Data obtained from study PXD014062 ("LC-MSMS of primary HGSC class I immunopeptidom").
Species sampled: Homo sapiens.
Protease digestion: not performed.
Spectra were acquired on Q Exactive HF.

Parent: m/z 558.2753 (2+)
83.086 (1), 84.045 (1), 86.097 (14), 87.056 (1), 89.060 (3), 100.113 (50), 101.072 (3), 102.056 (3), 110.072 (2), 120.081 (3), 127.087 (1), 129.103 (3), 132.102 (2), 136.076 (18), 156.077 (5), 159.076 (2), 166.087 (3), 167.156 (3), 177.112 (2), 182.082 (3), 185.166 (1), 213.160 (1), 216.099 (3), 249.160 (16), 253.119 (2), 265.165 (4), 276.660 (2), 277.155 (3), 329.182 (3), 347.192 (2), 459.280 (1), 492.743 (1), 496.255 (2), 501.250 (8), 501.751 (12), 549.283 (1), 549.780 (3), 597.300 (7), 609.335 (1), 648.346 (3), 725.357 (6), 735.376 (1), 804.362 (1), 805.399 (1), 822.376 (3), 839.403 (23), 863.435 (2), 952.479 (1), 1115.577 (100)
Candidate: YLNQTSRSF (confident)
Theoretical neutral mass: 1114.5407 Da | Explained intensity: 34% | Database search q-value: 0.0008 | Protein match: Squalene synthase (FDFT1, P37268) | Residues: 46-54 | Measured neutral mass: 1114.536 Da
Matched peaks: 166.09 [y1] | 253.12 [y2] | 496.26 [y4] | 597.30 [y5] | 725.36 [y6] | 839.40 [y7] | 952.48 [y8] | 277.16 [b2] | 863.44 [b7] | 822.38 [y7-NH3] | 501.25 [b4-H2O] | 249.16 [a2] | 84.05 [imm Q-NH3] | 86.10 [imm L/I] | 87.06 [imm N] | 101.07 [imm Q] | 120.08 [imm F] | 136.08 [imm Y]